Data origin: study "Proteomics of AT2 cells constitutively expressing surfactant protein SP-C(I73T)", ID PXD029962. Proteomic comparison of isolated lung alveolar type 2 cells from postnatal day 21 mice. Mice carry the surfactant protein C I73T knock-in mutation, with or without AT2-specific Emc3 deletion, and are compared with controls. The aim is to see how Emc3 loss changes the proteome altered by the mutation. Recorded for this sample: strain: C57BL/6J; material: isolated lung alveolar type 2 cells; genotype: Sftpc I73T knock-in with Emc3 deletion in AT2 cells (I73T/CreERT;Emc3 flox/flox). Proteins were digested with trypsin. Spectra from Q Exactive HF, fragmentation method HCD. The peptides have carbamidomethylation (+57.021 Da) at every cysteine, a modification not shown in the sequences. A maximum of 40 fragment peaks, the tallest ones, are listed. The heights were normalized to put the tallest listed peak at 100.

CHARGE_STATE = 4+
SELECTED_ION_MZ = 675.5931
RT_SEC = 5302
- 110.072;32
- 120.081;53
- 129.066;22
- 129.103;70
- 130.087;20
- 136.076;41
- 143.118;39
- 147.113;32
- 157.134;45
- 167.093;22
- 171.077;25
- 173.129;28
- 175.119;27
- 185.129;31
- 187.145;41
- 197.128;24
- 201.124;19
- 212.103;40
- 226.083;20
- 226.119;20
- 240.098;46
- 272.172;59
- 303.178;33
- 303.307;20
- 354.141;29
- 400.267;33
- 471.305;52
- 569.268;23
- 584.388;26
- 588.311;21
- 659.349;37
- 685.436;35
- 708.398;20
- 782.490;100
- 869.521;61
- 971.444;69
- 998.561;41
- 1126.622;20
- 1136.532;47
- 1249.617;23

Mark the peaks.
110.072 is imm H, 175.119 is y1, 272.172 is y2, 400.267 is y3, 471.305 is y4, 569.268 is b6, 584.388 is y5, 685.436 is y6, 782.490 is y7, 869.521 is y8, 971.444 is b10, 998.561 is y9, 1126.622 is y10

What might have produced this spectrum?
{"SGISHSVTSDMQTIEQESPTLAKPR": "very high, 99%"}

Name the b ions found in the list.
b6 and b10.